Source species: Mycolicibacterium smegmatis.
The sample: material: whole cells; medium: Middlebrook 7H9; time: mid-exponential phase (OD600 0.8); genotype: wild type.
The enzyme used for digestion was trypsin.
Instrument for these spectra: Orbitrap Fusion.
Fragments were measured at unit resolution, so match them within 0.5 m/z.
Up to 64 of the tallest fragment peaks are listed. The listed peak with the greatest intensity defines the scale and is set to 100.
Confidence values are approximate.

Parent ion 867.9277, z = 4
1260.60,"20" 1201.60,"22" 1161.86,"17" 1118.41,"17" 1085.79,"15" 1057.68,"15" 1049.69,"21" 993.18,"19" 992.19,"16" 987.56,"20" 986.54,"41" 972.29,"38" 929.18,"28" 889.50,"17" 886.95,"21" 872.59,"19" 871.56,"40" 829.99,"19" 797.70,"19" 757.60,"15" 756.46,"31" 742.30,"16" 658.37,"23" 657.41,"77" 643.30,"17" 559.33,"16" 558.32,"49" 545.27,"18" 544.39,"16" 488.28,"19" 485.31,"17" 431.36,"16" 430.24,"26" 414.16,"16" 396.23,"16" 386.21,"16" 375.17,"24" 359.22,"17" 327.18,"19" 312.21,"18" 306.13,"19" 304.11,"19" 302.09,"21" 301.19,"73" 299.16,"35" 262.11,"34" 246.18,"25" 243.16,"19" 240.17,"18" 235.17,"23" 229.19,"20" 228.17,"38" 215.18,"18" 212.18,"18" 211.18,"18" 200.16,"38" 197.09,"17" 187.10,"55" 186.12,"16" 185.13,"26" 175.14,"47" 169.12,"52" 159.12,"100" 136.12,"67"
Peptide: SVNLASVASAFGGGGHPHAAGYSATGSADDVVQALAR
ID confidence: very likely, 90%
Mods: none; Calculated mass: 3467.6818 Da; Precursor mass error: -0.0 ppm; Matched intensity: 55%; Cleavages seen: 16 of 36; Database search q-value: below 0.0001; Observed mass: 3467.682 Da
Labelled peaks:
* 175.14 = y1
* 246.18 = y2
* 359.22 = y3
* 430.24 = y4
* 558.32 = y5
* 657.41 = y6
* 756.46 = y7
* 871.56 = y8
* 986.54 = y9
* 1057.68 = y10
* 1201.60 = y12
* 187.10 = b2
* 301.19 = b3
* 414.16 = b4
* 485.31 = b5
* 742.30 = b8
* 228.17 = y2-H2O
* 169.12 = b2-H2O
* 396.23 = b4-H2O
* 159.12 = a2
* 386.21 = a4
* 136.12 = immonium Y
* 559.33 = y5 13C
* 658.37 = y6 13C
* 757.60 = y7 13C
* 872.59 = y8 13C
* 987.56 = y9 13C